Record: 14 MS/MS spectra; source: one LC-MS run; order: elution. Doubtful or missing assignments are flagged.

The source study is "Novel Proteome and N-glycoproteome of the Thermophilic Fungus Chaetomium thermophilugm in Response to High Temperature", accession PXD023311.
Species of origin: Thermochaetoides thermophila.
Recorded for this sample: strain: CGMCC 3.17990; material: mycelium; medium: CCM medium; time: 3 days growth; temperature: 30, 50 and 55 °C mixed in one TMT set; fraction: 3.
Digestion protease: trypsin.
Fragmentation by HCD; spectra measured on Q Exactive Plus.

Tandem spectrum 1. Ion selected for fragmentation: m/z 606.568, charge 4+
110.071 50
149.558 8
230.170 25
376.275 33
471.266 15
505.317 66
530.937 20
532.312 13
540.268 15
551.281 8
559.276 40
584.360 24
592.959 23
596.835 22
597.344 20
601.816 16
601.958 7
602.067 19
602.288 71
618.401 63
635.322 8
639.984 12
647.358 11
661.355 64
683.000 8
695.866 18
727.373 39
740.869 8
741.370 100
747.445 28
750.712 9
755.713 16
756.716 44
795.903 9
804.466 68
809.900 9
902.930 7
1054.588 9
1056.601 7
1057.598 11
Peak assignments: immonium H at 110.07, intact tag at 230.17, y1 at 376.28, y6(2+) at 471.27, y2 at 505.32, b5(2+) at 532.31, b9(3+) at 540.27, y7(2+) at 551.28, b10(3+) at 559.28, b6(2+) at 596.84, prec-H2O(4+) at 601.82, prec-NH3(4+) at 602.07, b11(3+) at 602.29, y3 at 618.40, b3 at 635.32, b12(3+) at 639.98, b7(2+) at 661.36, b13(3+) at 683.00, b8(2+) at 741.37, y4 at 747.45, y5 at 804.47, b9(2+) at 809.90, b11(2+) at 902.93
Candidate: [+229.1629]-FEEAK[+229.1629]EEC[+57.0215]HGEIEK[+229.1629] isolated at M+1 (prob. 0.99)
Modified residues: a TMT 6/10/11-plex tag on the N-terminus, a TMT 6/10/11-plex tag on K5, carbamidomethylation on C8 and a TMT 6/10/11-plex tag on K14
Elemental formula: C97[13C]12H171N22[15N]3O34S
Share of listed intensity explained: 73%

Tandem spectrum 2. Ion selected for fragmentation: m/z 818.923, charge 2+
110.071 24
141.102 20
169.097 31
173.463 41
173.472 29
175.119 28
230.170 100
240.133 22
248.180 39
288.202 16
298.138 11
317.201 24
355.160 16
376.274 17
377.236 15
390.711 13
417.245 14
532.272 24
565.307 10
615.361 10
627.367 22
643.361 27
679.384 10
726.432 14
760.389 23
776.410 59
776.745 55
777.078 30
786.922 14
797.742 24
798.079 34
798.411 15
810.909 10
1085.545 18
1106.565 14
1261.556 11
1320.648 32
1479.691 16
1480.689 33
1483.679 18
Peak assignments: y1 at 175.12, intact tag at 230.17, y2 at 288.20, b1 at 317.20, y3 at 417.25, y4 at 532.27, b4 at 627.37, b5 at 726.43, y11 at 1320.65
Candidate: [+229.1629]-SPNVVYTDDEIR (prob. 0.99)
Modified residues: a TMT 6/10/11-plex tag on the N-terminus
Elemental formula: C68[13C]4H114N17[15N]O25
Share of listed intensity explained: 28%
Peptide ends: one end was not made by the enzyme

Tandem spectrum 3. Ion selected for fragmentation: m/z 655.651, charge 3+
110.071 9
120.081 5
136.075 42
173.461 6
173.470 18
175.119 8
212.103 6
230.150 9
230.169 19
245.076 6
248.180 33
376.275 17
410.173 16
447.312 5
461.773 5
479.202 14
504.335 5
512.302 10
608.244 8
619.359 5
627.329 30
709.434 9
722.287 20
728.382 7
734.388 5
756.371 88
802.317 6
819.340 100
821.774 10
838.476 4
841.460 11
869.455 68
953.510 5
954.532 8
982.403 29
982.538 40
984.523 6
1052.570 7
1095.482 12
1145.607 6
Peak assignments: immonium Y at 136.08, y1 at 175.12, int PN at 212.10, intact tag at 230.17, int DE at 245.08, y7(2+) at 410.17, y4 at 479.20, b3 at 512.30, y5 at 608.24, b4 at 627.33, y6 at 722.29, b5 at 756.37, y7-NH3 at 802.32, y7 at 819.34, a6 at 841.46, b6 at 869.46, y8 at 982.40, b7 at 982.54, y9 at 1095.48, b8 at 1145.61
Candidate: [+229.1629]-GPQDEILYPNEGSC[+57.0215]R isolated at M+1 (prob. 0.99)
Modified residues: a TMT 6/10/11-plex tag on the N-terminus and carbamidomethylation on C14
Elemental formula: C80[13C]4H131N22[15N]O29S
Share of listed intensity explained: 75%

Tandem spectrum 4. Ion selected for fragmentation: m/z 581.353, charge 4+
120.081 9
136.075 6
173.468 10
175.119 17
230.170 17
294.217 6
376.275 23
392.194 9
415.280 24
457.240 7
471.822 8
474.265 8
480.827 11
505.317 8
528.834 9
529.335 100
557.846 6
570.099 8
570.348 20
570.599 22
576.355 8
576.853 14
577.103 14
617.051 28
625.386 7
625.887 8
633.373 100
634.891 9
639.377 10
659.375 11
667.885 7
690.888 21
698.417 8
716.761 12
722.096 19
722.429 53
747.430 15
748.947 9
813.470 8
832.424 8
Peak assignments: immonium Y at 136.08, y1 at 175.12, intact tag at 230.17, b1(2+) at 294.22, b3(2+) at 415.28, y4-NH3 at 457.24, b4(2+) at 471.82, y4 at 474.27, b5(2+) at 529.34, b6(2+) at 557.85, prec-H2O(4+) at 576.85, prec-NH3(4+) at 577.10, b10(3+) at 617.05, y9(2+) at 633.37, b7(2+) at 639.38, y10(2+) at 690.89, b13(3+) at 716.76, y11(2+) at 747.43
Candidate: [+229.1629]-K[+229.1629]LELN[+0.9840]GYLTK[+229.1629]PTTR (prob. 0.99)
Modified residues: a TMT 6/10/11-plex tag on the N-terminus, a TMT 6/10/11-plex tag on K1, deamidation on N5 and a TMT 6/10/11-plex tag on K10
Elemental formula: C97[13C]12H183N22[15N]3O29
Share of listed intensity explained: 60%

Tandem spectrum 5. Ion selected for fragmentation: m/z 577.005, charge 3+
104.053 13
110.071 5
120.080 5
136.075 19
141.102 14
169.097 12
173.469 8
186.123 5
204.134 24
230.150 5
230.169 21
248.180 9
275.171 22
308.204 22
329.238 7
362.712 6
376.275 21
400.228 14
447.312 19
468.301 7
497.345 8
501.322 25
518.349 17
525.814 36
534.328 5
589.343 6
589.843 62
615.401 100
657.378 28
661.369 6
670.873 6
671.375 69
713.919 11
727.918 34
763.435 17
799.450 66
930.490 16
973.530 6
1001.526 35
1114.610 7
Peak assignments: immonium M at 104.05, int PA-CO at 141.10, int PA at 169.10, intact tag at 230.17, y4(2+) at 308.20, y1 at 376.28, y2 at 447.31, b3 at 501.32, y3 at 518.35, y4 at 615.40, b7 at 799.45, b8 at 930.49, a9 at 973.53, b9 at 1001.53, b10 at 1114.61
Candidate: [+229.1629]-SALPSGGMAIPAAK[+229.1629] (prob. 0.99)
Modified residues: a TMT 6/10/11-plex tag on the N-terminus and a TMT 6/10/11-plex tag on K14
Elemental formula: C71[13C]8H135N17[15N]2O21S
Share of listed intensity explained: 48%
Peptide ends: one end was not made by the enzyme

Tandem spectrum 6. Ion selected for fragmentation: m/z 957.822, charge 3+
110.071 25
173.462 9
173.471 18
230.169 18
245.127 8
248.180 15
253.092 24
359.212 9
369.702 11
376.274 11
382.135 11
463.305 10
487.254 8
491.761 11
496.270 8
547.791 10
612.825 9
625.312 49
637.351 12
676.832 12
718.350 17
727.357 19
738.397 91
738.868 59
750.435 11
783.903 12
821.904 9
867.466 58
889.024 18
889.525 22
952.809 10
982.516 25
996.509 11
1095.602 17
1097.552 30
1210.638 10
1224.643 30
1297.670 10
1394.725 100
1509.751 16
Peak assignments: immonium H at 110.07, intact tag at 230.17, int PF at 245.13, int HD at 253.09, b1 at 359.21, b4(2+) at 369.70, int EHD at 382.14, int EIPF at 487.25, b6(2+) at 491.76, b2 at 496.27, b8(2+) at 612.83, b3 at 625.31, b4 at 738.40, b10(2+) at 738.87, b12-H2O(2+) at 821.90, y8 at 867.47, b6 at 982.52, y9 at 996.51, b7 at 1095.60, y10 at 1097.55, y11 at 1210.64, b8 at 1224.64, y12 at 1297.67, y13 at 1394.73, y14 at 1509.75
Candidate: [+229.1629]-EHEIPFIEHDPSITEPGLAQPER isolated at M+1 (prob. 0.99)
Modified residues: a TMT 6/10/11-plex tag on the N-terminus
Elemental formula: C125[13C]4H197N32[15N]O41
Share of listed intensity explained: 76%

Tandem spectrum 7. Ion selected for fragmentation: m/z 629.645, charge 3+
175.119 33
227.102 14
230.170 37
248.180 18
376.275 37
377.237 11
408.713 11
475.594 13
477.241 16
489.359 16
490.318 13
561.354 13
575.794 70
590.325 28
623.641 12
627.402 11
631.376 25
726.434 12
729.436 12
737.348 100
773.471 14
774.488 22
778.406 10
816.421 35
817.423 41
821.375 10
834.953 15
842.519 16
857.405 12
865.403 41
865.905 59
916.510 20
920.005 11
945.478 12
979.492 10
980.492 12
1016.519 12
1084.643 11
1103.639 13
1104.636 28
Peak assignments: -
Candidate: unidentified

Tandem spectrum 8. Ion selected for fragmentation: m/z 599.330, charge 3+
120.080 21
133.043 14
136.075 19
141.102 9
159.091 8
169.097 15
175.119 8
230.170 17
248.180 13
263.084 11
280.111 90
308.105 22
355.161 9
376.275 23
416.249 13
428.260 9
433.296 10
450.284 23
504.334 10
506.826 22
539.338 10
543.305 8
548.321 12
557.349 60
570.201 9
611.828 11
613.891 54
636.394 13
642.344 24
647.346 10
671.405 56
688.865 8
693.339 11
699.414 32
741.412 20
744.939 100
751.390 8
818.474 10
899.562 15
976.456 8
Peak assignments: immonium F at 120.08, a1 at 133.04, y1 at 175.12, intact tag at 230.17, a2 at 280.11, b2 at 308.11, y4 at 428.26, y7(2+) at 450.28, y8(2+) at 506.83, y9(2+) at 557.35, b4 at 570.20, y10(2+) at 613.89, y11(2+) at 671.41, y12(2+) at 744.94, y13(2+) at 818.47, y7 at 899.56
Candidate: C[+57.0215]FFDITIGGK[+229.1629]PVGR (prob. 0.99)
Modified residues: carbamidomethylation on C1 and a TMT 6/10/11-plex tag on K10
Elemental formula: C79[13C]4H131N20[15N]O21S
Share of listed intensity explained: 63%

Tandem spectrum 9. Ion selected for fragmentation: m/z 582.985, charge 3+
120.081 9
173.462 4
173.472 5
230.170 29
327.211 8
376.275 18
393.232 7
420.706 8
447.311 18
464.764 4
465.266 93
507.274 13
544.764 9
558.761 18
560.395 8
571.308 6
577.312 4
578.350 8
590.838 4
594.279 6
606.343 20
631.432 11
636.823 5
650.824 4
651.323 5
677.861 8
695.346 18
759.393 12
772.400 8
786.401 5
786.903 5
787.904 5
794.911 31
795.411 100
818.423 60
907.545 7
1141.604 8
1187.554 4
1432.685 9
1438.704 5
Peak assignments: immonium F at 120.08, intact tag at 230.17, y1 at 376.28, b1 at 393.23, y2 at 447.31, b2 at 507.27, y3 at 560.40, y8(2+) at 571.31, prec-NH3(3+) at 577.31, a3 at 578.35, b3 at 606.34, y4 at 631.43, y10(2+) at 677.86, y6 at 907.55, y8 at 1141.60, b8 at 1187.55
Candidate: [+229.1629]-YNVPDFEAIAK[+229.1629] plus a sodium ion in place of a proton (+21.982 Da), site not determined (prob. 0.90)

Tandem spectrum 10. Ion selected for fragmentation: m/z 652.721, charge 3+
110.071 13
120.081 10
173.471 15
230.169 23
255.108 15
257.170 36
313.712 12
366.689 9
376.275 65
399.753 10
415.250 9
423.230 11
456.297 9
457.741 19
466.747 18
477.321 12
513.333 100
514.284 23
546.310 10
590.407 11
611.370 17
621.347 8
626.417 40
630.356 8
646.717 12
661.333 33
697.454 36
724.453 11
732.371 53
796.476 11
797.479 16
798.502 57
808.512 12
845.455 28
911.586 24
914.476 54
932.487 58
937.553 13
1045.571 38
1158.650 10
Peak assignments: immonium H at 110.07, intact tag at 230.17, y2(2+) at 257.17, y3(2+) at 313.71, y1 at 376.28, y5(2+) at 399.75, y6(2+) at 456.30, y2 at 513.33, b3 at 546.31, y3 at 626.42, prec-H2O(3+) at 646.72, b4 at 661.33, y4 at 697.45, b5 at 732.37, y5 at 798.50, b6 at 845.46, y6 at 911.59, b7-H2O at 914.48, b7 at 932.49, b8 at 1045.57, b9 at 1158.65
Candidate: [+229.1629]-TTNN[+0.9840]ALSILTAIHK[+229.1629] (prob. 0.85); or [+229.1629]-TTN[+0.9840]NALSILTAIHK[+229.1629] (prob. 0.15)
Positional isomers that this scan does not fully resolve.
Modified residues: a TMT 6/10/11-plex tag on the N-terminus, deamidation on N4 and a TMT 6/10/11-plex tag on K14
Elemental formula: C81[13C]8H152N20[15N]2O26
Share of listed intensity explained: 74%

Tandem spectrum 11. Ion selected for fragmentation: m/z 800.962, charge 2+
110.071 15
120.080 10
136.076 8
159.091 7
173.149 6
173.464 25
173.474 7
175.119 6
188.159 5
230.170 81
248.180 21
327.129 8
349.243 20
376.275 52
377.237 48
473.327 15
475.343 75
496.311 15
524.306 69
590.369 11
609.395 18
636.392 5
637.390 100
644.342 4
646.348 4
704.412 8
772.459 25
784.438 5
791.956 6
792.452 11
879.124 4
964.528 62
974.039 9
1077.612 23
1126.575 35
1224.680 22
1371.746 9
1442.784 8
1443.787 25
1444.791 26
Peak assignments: immonium F at 120.08, immonium Y at 136.08, intact tag at 230.17, int PND at 327.13, a1 at 349.24, y1 at 376.28, b1 at 377.24, y2 at 475.34, a2 at 496.31, b2 at 524.31, y3 at 590.37, a3 at 609.40, b3 at 637.39, y4 at 704.41, y5-NH3 at 784.44, prec-H2O(2+) at 791.96, prec-NH3(2+) at 792.45, y6 at 964.53, y7 at 1077.61, b7 at 1126.58, y8 at 1224.68
Candidate: [+229.1629]-FFLYPNDVK[+229.1629] (prob. 0.99)
Modified residues: a TMT 6/10/11-plex tag on the N-terminus and a TMT 6/10/11-plex tag on K9
Elemental formula: C73[13C]8H119N13[15N]2O18
Share of listed intensity explained: 75%
Peptide ends: one end was not made by the enzyme

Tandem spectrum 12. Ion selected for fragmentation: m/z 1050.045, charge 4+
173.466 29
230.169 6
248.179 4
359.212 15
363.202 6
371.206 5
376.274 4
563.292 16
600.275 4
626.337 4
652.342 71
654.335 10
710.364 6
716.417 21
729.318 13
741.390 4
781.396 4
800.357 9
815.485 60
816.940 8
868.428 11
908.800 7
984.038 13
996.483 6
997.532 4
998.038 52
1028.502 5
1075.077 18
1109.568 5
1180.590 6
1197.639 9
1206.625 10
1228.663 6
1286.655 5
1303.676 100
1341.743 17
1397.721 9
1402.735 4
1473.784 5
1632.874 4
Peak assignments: intact tag at 230.17, b1 at 359.21, int PPPA at 363.20, y5 at 563.29, int PGPFSN at 600.28, y12(2+) at 652.34, y6 at 710.36, b4 at 716.42, y7 at 781.40, b5 at 815.49, b13(2+) at 816.94, y8 at 868.43, y9 at 996.48, b17(2+) at 998.04, b19(2+) at 1075.08, y10 at 1109.57, y11 at 1206.63, b9 at 1228.66, y12-NH3 at 1286.66, y12 at 1303.68, b10 at 1341.74, b25(2+) at 1397.72, y13 at 1402.74, y14 at 1473.78, b13 at 1632.87
Candidate: [+229.1629]-EPFLVPQMGIPHGPPPAPGPFSNEAVPPLQSAFPSFGR isolated at M+1 (prob. 0.85); or none of these (prob. 0.15)
Modified residues: a TMT 6/10/11-plex tag on the N-terminus
Elemental formula: C194[13C]4H292N47[15N]O51S
Share of listed intensity explained: 79%

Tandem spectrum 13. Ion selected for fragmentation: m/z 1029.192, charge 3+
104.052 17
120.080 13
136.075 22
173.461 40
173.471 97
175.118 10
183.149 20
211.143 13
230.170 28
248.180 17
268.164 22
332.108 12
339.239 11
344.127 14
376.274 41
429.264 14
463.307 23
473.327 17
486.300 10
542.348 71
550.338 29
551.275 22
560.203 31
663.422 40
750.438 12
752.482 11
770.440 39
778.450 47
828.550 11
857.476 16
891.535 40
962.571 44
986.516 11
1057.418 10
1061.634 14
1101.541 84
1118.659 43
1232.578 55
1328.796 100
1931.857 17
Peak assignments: immonium M at 104.05, immonium Y at 136.08, int LP-CO at 183.15, int LP at 211.14, intact tag at 230.17, int PIG at 268.16, int SED at 332.11, y1 at 376.27, b2 at 429.26, y2 at 463.31, b3 at 542.35, y3 at 550.34, int PMSED at 560.20, y4 at 663.42, b5 at 770.44, y5 at 778.45, b6 at 857.48, y6 at 891.54, y7 at 962.57, b7 at 986.52, y8 at 1061.63, b8 at 1101.54, y9 at 1118.66, b9 at 1232.58, y11 at 1328.80
Candidate: [+229.1629]-AQLPMSEDMMETYPIGVALDLSSK[+229.1629] isolated at M+1 (prob. 0.99)
Modified residues: a TMT 6/10/11-plex tag on the N-terminus and a TMT 6/10/11-plex tag on K24
Elemental formula: C129[13C]8H224N28[15N]2O43S3
Share of listed intensity explained: 74%

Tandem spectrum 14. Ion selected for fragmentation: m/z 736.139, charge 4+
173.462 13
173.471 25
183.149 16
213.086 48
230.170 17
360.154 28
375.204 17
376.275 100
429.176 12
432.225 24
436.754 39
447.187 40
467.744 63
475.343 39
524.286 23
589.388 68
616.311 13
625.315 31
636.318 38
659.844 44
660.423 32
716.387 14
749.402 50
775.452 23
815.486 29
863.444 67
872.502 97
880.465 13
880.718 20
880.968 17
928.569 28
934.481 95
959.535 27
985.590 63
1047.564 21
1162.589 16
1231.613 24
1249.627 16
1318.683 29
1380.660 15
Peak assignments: int PD at 213.09, intact tag at 230.17, int PDF at 360.15, y1 at 376.28, y6(2+) at 436.75, int PDFS at 447.19, y2 at 475.34, y3 at 589.39, b3 at 636.32, y10(2+) at 659.84, y4 at 660.42, y11(2+) at 716.39, b4 at 749.40, y5 at 775.45, b5 at 863.44, y6 at 872.50, b6 at 934.48, y7 at 959.54, b7 at 1047.56, b8 at 1162.59, b9-H2O at 1231.61, b9 at 1249.63, y10 at 1318.68
Candidate: [+229.1629]-QDYLNALDSM[+15.9949]IIPDFSPDANVK[+229.1629] isolated at M+1 (prob. 0.90)
Modified residues: a TMT 6/10/11-plex tag on the N-terminus, oxidation on M10 and a TMT 6/10/11-plex tag on K22
Elemental formula: C125[13C]8H208N28[15N]2O42S
Share of listed intensity explained: 70%